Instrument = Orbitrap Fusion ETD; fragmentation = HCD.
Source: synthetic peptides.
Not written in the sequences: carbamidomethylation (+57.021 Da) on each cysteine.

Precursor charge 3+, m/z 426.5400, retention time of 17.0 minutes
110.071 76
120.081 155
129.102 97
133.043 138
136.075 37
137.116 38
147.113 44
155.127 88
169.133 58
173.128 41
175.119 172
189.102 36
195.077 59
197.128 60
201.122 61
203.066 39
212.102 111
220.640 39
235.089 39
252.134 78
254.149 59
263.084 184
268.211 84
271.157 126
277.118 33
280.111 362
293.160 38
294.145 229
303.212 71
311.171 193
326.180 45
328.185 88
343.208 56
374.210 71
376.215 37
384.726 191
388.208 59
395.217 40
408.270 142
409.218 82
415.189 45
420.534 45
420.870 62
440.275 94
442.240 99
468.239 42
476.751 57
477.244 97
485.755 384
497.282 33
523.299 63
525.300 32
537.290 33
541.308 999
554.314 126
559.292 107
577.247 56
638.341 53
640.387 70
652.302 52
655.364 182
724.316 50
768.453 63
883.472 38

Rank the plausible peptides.
1) CFSDLTNHKR, 99%

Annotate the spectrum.
  175.119 y1
  303.212 y2
  440.275 y3
  220.640 y3(2+)
  554.314 y4
  655.364 y5
  328.185 y5(2+)
  768.453 y6
  384.726 y6(2+)
  883.472 y7
  442.240 y7(2+)
  485.755 y8(2+)
  559.292 y9(2+)
  537.290 y4-NH3
  638.341 y5-NH3
  376.215 y6-NH3(2+)
  476.751 y8-H2O(2+)
  477.244 y8-NH3(2+)
  133.043 a1
  280.111 a2
  420.534 precursor-H2O(3+)
  420.870 precursor-NH3(3+)
  203.066 internal SD
  110.071 imm H
  120.081 imm F

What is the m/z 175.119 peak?
You are looking at y1 at m/z 175.119, which corresponds to the last residue (R), charge 1+.

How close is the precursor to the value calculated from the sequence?
Computed m/z 426.5400, giving -0.1 ppm error.

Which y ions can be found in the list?
y1, y2, y3, y4, y5, y6, y7, y8 and y9.